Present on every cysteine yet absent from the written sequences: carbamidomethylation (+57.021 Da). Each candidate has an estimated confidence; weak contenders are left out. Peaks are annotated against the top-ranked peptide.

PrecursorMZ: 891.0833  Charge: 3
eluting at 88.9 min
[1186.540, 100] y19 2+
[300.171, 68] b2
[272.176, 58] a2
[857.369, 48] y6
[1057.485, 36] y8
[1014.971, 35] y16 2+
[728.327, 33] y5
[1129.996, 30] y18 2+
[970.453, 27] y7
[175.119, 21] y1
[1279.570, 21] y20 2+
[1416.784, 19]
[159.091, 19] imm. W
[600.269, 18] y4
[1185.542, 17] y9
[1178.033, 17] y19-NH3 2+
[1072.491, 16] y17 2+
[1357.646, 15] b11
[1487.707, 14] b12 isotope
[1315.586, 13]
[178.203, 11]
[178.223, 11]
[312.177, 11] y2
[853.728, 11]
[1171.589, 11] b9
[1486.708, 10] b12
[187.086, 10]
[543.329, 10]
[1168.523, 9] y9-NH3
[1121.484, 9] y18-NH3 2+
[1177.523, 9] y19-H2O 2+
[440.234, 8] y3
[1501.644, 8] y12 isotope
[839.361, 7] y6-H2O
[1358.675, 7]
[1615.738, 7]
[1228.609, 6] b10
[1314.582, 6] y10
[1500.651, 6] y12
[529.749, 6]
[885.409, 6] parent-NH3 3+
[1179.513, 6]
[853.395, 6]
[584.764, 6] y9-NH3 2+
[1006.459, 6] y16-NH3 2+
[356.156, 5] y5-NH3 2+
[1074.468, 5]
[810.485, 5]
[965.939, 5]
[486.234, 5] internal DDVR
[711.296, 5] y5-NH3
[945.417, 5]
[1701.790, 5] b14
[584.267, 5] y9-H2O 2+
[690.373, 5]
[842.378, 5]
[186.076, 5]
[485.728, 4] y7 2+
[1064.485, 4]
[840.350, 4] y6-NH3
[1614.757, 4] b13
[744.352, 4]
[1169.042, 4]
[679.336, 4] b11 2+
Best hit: IWLDDVRCLGEEQSLEQCQHR
ID confidence: high
Modifications: only the fixed ones | Formula: C111H175N35O38S2 | Theoretical neutral mass: 2670.2279 Da | Error: +0.1 ppm | Share of listed intensity explained: 82% | Bonds covered: 17 of 20 | Precursor neutral mass: 2670.228 Da

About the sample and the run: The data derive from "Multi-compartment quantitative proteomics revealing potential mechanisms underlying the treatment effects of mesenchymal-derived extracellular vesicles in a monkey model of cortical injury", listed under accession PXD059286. Sample species: Macaca mulatta. The proteins underwent trypsin digestion. These are HCD spectra acquired on Orbitrap Fusion Lumos.